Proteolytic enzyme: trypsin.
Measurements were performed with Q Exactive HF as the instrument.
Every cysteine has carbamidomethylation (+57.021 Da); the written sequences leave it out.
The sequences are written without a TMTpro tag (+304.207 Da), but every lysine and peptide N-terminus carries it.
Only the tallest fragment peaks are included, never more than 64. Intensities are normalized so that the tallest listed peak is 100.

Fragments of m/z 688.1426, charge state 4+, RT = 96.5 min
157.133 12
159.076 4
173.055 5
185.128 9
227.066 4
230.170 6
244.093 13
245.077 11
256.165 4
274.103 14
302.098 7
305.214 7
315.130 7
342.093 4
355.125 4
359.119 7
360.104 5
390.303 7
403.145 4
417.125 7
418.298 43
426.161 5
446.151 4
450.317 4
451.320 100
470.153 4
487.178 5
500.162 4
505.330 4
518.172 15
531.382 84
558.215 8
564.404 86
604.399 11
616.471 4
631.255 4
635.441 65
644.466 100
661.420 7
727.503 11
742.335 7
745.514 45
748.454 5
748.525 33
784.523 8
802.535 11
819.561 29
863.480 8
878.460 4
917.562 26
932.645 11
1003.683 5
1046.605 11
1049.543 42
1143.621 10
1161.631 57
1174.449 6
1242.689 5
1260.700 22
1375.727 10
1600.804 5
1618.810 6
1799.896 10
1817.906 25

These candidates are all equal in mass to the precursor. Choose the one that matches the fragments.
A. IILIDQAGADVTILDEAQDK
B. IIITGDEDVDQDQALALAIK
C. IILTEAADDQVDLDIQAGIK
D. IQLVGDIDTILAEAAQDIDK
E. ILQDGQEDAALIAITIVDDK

Option B. Matched b and y ions: 4 for A, 19 for B, 6 for C, 2 for D and 3 for E.

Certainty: confident, 99%
Labelled peaks:
mz,ion
157.13,internal AL-28
159.08,internal TG
173.06,internal GD
185.13,internal AL
227.07,internal DE-18
244.09,internal DQ
245.08,internal DE
256.17,internal ALA
274.10,internal TGD
302.10,internal GDE
305.21,tag ion
315.13,internal DQA
342.09,internal DED-18
359.12,internal DQD
360.10,internal DED
390.30,a1
403.15,internal TGDE
417.13,internal GDED
418.30,b1
451.32,y1
487.18,internal DQDQ
531.38,b2
564.40,y2
616.47,a3
635.44,y3
644.47,b3
727.50,b4-18
745.51,b4
748.53,y4
784.52,b5-18
802.54,b5
819.56,y5
917.56,b6
932.65,y6
1003.68,y7
1046.61,b7
1143.62,b8-18
1161.63,b8
1242.69,b9-18
1260.70,b9
1375.73,b10
1600.80,b12-18
1618.81,b12
1799.90,b14-18
1817.91,b14